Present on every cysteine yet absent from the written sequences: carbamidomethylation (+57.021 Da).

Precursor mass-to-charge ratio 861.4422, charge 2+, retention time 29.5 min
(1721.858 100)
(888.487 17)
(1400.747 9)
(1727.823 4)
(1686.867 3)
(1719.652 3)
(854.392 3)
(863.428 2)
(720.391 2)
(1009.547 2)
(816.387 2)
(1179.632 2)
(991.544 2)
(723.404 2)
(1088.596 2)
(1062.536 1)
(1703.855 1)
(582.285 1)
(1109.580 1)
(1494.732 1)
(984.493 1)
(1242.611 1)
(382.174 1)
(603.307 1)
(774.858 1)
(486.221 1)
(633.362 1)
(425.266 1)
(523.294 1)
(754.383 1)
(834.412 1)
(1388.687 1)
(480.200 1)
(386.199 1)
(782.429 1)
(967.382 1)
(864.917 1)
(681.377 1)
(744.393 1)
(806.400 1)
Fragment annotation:
y3 425.27
y5 633.36
y6 720.39
y8 888.49
y10 1088.60
y13 1400.75
y14^2 744.39
b8 834.41
b8-18 816.39
b10-18 984.49
Possible identities: {"SFSPSQSLPASHAHLR": 0.90}
Modified residues: none
Molecular formula: C75H116N24O23
Theoretical neutral mass: 1720.8645 Da
Bond coverage: 7 of 15
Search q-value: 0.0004
From protein: Alpha-2-macroglobulin (A2M, P01023)
Taxon: Homo sapiens
Observed mass: 1720.870 Da
Peptide ends: one end was not made by the enzyme

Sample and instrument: In terms of species, the sample is from Homo sapiens. The digest was prepared with trypsin. For these measurements the instrument was maXis.